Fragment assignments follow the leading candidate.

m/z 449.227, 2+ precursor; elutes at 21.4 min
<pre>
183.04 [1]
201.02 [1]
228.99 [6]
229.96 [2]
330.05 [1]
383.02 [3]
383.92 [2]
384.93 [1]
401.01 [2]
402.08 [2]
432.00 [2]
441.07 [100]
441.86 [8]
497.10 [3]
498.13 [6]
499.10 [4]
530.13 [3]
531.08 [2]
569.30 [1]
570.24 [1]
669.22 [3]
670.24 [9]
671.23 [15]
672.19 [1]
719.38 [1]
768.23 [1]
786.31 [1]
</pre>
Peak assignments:
497.10: y4+
669.22: y6+
228.99: b2+
498.13: b5+
441.07: prec-NH3++
Hits: {"IDTAPHPF": "90%"}
Monoisotopic mass: 896.4392 Da
Intensity explained: 64%
Bonds covered: 3 of 7
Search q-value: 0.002
From protein: Metal-dependent carboxypeptidase (cxp, Q9HMB7)
Residues: 231-238
Neutral mass: 896.439 Da
Cleavage: one end was not made by the enzyme

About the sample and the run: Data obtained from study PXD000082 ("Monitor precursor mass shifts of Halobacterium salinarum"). Species listed for the study: Halobacterium salinarum and Homo sapiens. The study monitors systematic precursor mass shifts in high-resolution LC-MS/MS proteomics data, using tryptic digests of Halobacterium salinarum NRC-1 lysates, including a gas vesicle-depleted lysate, and human lung adenocarcinoma cell line lysates. This run is a gas vesicle-depleted lysate of H. salinarum NRC-1. Experimental condition: strain: NRC-1; material: gas vesicle-depleted cell lysate; medium: complex Halobacterium medium with trace metals (CM+). The proteins had been digested by trypsin. Instrument = LTQ Orbitrap; fragmentation = CID. MS2 resolution: low (0.5 m/z tolerance).